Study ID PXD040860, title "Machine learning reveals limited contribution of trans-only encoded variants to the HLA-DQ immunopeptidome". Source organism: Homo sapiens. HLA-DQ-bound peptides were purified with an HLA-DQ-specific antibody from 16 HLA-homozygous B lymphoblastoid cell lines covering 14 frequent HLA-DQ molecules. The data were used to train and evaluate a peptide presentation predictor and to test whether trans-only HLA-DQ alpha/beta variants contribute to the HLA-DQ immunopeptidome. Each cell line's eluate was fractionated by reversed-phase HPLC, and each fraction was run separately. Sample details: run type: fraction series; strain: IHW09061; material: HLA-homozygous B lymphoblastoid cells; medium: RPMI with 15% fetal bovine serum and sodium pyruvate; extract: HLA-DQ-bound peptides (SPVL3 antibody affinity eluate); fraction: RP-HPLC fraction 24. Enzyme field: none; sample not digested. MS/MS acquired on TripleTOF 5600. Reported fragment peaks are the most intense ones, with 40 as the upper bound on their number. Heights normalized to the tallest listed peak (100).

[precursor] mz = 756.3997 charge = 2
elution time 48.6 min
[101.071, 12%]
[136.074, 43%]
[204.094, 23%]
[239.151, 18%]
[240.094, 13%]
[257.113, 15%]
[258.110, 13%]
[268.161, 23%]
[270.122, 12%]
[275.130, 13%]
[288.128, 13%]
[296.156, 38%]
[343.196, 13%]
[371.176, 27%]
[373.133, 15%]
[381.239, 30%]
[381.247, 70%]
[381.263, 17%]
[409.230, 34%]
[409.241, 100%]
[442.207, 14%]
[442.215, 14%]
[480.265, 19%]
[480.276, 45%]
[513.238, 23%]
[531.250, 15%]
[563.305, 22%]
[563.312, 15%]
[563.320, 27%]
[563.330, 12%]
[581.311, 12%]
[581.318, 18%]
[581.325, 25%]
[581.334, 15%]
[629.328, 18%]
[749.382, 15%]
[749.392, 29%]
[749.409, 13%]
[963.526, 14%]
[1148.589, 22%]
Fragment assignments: 101.071 (Imm-Q); 204.094 (y2); 258.110 (y3-NH3); 268.161 (a3); 275.130 (y3); 296.156 (b3); 343.196 (internal TIQ); 381.247 (a4); 409.241 (b4); 480.276 (b5); 531.250 (y6); 563.320 (b6-H2O); 581.325 (b6); 749.392 (b7-H2O); 963.526 (b9-H2O); 1148.589 (b11-H2O)
Top candidate: [-17.0265]-QLALATWTIQGAANA [confident, 99%]
Modified residues: cyclisation to pyroglutamate on the N-terminus | Elemental formula: C68H106N18O21 | Calculated monoisotopic mass: 1510.7780 Da | Error: +4.5 ppm | Cleavages seen: 7 of 14 | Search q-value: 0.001 | Protein match: Transferrin receptor protein 1 (TFRC, P02786) | Taxon: Homo sapiens | Measured neutral mass: 1510.785 Da | Residues the ladder does not order: Q1-A3, W7-I9, Q10-A12, N14-A15